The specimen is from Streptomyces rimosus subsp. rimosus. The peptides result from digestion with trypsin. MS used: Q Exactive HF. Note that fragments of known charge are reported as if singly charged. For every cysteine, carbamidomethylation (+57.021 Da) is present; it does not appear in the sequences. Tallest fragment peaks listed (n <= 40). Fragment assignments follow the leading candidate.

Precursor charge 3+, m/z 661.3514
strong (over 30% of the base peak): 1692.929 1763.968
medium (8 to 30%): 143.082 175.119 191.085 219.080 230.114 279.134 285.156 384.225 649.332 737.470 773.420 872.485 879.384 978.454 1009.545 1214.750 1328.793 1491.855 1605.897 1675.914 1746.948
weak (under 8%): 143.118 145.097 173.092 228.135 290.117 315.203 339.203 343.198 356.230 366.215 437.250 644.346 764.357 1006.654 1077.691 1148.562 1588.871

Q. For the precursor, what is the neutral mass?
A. The calculation (m/z − 1.00728) × 3 returns 1981.032 Da.

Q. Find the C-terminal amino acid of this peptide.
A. Arginine [R].

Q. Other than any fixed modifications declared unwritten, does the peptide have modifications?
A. Nope.

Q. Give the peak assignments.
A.
  1763.968 y16
  1692.929 y15
  1605.897 y14
  191.085 a2
  1491.855 y13
  219.080 b2
  1328.793 y12
  175.119 y1
  1746.948 y16-NH3
  1214.750 y11
  737.470 y7
  1675.914 y15-NH3
  1077.691 y10
  290.117 b3
  1588.871 y14-NH3
  1006.654 y9

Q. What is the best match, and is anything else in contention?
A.
- SMASNYNHALRPPVVAVR [0.99]

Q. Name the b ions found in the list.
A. b2 and b3.

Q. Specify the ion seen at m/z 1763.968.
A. The ion observed at m/z 1763.968 is y16. It represents the last 16 residues (ASNYNHALRPPVVAVR), charge 1+.